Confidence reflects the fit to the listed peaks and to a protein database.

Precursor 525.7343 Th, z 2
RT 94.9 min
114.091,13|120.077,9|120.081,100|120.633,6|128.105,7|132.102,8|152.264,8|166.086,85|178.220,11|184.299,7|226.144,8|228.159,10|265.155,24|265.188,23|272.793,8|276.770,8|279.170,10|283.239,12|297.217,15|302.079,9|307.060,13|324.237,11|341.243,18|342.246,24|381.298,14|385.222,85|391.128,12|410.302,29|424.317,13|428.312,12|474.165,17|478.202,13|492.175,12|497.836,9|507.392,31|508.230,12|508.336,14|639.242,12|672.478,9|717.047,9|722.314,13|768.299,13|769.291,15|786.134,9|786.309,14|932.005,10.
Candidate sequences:
* M[Oxidation]ENTFFVF | firm
Modified residues: oxidation on M1; Calculated monoisotopic mass: 1049.4528 Da; Share of listed intensity explained: 38%; Backbone bonds with an ion: 5 of 7; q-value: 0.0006; Protein match: Transmembrane channel-like protein 6 (TMC6, Q7Z403); Location: 719-726; Order taken from the database: M1-N3
Assignments:
120.081,imm. F
166.086,y1
265.155,y2
391.128,b3
474.165,b4-H2O
492.175,b4
639.242,b5
722.314,b6-CH4SO
768.299,b6-H2O
769.291,b6-NH3
786.309,b6

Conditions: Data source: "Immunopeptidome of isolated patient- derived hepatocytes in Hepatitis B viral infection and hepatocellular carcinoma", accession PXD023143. Taxon: Homo sapiens. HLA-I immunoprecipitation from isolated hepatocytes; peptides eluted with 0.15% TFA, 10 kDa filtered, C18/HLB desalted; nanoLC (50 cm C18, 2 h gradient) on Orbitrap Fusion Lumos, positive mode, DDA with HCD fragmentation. Experimental condition: extract: HLA-I bound peptides (immunoprecipitation). The peptides were analyzed without enzymatic digestion. The instrument in this experiment was Orbitrap Fusion Lumos; ions were fragmented by HCD.